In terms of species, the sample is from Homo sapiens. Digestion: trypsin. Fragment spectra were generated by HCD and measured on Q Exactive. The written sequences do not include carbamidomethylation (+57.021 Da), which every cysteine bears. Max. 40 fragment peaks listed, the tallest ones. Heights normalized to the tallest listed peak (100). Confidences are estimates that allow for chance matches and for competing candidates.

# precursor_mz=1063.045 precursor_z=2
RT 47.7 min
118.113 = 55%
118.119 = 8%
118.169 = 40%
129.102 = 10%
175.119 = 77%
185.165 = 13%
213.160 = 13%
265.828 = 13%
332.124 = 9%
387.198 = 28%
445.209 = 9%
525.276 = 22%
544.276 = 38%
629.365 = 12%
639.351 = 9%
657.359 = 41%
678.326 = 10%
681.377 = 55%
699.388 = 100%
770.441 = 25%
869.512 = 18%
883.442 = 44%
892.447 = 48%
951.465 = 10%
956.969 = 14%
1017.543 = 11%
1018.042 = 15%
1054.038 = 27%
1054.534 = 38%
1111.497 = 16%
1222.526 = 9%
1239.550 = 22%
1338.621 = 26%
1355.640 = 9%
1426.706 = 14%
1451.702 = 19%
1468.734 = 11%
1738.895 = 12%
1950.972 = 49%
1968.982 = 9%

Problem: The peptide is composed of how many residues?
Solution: The peptide is 18 residues long.

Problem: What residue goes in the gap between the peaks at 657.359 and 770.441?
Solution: Spacing 113.082 -> leucine or isoleucine (L/I), residue mass 113.084.

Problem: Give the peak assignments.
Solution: 175.119 is y1 | 185.165 is a2 | 213.160 is b2 | 332.124 is int(EW(ox)) | 387.198 is y3 | 445.209 is int(EW(ox)I) | 525.276 is int(PDVGR) | 544.276 is b4 | 629.365 is a5 | 639.351 is b5-H2O | 657.359 is b5 | 678.326 is y12++ | 681.377 is y6-H2O | 699.388 is y6 | 770.441 is b6 | 869.512 is b7 | 883.442 is y15-H2O++ | 892.447 is y15++ | 951.465 is y9-NH3 | 956.969 is y16++ | 1054.038 is p-H2O++ | 1054.534 is p-NH3++ | 1111.497 is y10-NH3 | 1239.550 is y11-NH3 | 1338.621 is y12-NH3 | 1355.640 is y12 | 1426.706 is b12 | 1451.702 is y13-NH3 | 1468.734 is y13 | 1738.895 is b15 | 1950.972 is b17

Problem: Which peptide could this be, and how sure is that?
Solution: LVEW(ox)IIVQCGPDVGRPDR, 0.90

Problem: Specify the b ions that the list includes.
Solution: b2, b4, b5, b6, b7, b12, b15 and b17.

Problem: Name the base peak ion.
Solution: m/z 699.388: y6, the last 6 residues (VGRPDR), charge 1+.